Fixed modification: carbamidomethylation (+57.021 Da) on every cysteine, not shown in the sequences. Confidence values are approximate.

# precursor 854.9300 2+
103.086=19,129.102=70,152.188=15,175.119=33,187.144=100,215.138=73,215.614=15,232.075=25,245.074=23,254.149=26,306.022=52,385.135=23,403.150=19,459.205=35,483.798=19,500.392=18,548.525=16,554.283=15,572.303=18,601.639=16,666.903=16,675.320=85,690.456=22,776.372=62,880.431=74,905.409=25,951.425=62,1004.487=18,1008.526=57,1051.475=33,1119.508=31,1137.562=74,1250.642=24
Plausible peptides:
1. TLEDIEKNYMSPLR: highly likely, 90%
Mods: none | Error: -2.8 ppm | Intensity explained: 43% | Backbone bonds with an ion: 6 of 13 | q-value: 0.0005 | Taxon: Homo sapiens | Measured neutral mass: 1707.845 Da | Order not shown by the fragments: T1-L2, E3-D4, N8-L13
Interpreted peaks: y1 at 175.12, y7 at 880.43, y8 at 1008.53, y9 at 1137.56, y10 at 1250.64, b2 at 215.14, b4 at 459.21, b5 at 572.30, b5-H2O at 554.28, a2 at 187.14, internal ED at 245.07

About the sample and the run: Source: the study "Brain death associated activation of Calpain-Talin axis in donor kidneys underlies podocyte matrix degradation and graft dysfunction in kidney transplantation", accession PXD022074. Sample: Homo sapiens. The sample: run type: fraction series; material: kidney cortex biopsy, pooled; fraction: gel slice 08. The proteins were cleaved with trypsin. Spectrometer: Q Exactive HF.